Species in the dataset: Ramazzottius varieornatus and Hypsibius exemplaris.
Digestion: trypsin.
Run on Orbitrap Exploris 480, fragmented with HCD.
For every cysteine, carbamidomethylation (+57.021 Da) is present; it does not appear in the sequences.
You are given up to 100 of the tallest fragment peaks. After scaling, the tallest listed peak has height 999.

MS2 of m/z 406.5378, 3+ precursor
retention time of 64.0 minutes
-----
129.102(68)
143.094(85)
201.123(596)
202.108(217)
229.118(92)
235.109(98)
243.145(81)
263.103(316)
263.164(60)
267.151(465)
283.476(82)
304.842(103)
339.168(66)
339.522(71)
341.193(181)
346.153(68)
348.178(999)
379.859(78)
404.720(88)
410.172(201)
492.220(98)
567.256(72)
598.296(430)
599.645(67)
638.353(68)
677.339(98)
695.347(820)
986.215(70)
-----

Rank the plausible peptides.
FFDLPGAEHGK
Confidence: confident
Next best: none found

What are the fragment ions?
341.19 → y3
598.30 → y6
695.35 → y7
348.18 → y7^2+
404.72 → y8^2+
410.17 → b3
129.10 → y1-18
267.15 → a2
201.12 → int(DL-28)
229.12 → int(DL)
235.11 → int(FD-28)
263.10 → int(FD)
492.22 → int(PGAEH)